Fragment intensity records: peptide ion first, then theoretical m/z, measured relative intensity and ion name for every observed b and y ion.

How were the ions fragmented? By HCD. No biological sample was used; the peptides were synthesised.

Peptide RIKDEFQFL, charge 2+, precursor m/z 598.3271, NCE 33
132.102 24 y1
270.192 14 b2
279.170 55 y2
398.287 11 b3
459.246 19 b7(2+)
513.314 31 b4
532.780 21 b8(2+)
642.357 31 b5
789.425 46 b6
917.484 100 b7
1064.552 6 b8

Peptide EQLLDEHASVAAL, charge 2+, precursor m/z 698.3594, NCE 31
132.102 87 y1
203.139 100 y2
258.108 96 b2
274.176 14 y3
371.193 32 b3
484.277 9 b4
512.241 9 b9(2+)
569.809 7 y11(2+)
597.293 9 b11(2+)
912.442 17 y9
1023.474 36 b9
1025.526 17 y10
1122.543 17 b10
1138.610 31 y11
1193.580 60 b11
1264.617 14 b12

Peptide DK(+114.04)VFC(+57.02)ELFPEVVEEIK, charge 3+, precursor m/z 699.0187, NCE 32
147.113 6 y1
260.197 11 y2
358.172 8 b2
382.673 1 b5(2+)
389.239 5 y3
447.195 4 b6(2+)
457.241 15 b3
471.761 76 y8(2+)
503.737 1 b7(2+)
518.282 11 y4
545.295 9 y9(2+)
604.309 10 b4
617.350 16 y5
716.419 24 y6
764.340 7 b5
845.461 18 y7
893.382 36 b6
942.514 100 y8
1006.466 31 b7
1089.583 13 y9
1153.535 8 b8
1202.667 1 y10

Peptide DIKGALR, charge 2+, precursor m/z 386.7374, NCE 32
175.119 21 y1
229.118 2 b2
272.682 26 y5(2+)
288.203 3 y2
329.224 7 y6(2+)
359.240 5 y3
416.262 100 y4
544.357 68 y5

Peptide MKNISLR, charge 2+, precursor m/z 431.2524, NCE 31
175.119 8 y1
260.143 8 b2
288.203 2 y2
365.732 18 y6(2+)
374.186 6 b3
375.235 14 y3
488.319 18 y4
602.362 100 y5
730.457 16 y6

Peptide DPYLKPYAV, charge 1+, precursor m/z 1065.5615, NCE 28
213.087 4 b2
376.150 100 b3
449.239 16 y4
489.234 68 b4
577.334 23 y5
617.329 16 b5
690.419 5 y6
714.382 5 b6
853.482 4 y7
877.445 6 b7
948.483 10 b8
950.535 36 y8

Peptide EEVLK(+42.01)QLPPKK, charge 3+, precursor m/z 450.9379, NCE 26
147.113 20 y1
235.160 28 y4(2+)
259.092 6 b2
275.208 4 y2
291.702 2 y5(2+)
321.179 1 b5(2+)
355.732 2 y6(2+)
358.161 2 b3
372.261 16 y3
440.784 56 y7(2+)
469.313 100 y4
471.245 2 b4
497.326 75 y8(2+)
546.861 42 y9(2+)
582.397 15 y5
611.382 2 y10(2+)
641.350 2 b5
710.456 15 y6
769.409 5 b6
880.561 9 y7

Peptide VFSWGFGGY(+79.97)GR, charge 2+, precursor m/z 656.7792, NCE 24
232.140 3 y2
247.144 40 b2
334.176 26 b3
397.155 1 y7(2+)
475.170 2 y3
490.195 21 y8(2+)
520.255 4 b4
532.192 12 y4
533.711 40 y9(2+)
577.277 5 b5
589.213 60 y5
607.245 19 y10(2+)
724.345 6 b6
736.281 34 y6
781.367 1 b7
793.303 100 y7
979.382 28 y8
1066.414 68 y9
1213.483 3 y10

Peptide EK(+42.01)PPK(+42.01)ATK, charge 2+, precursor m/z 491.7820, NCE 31
147.113 2 y1
248.160 1 y2
300.155 12 b2
319.198 2 y3
342.208 20 y6(2+)
427.261 1 y7(2+)
489.303 3 y4
586.356 14 y5
683.409 100 y6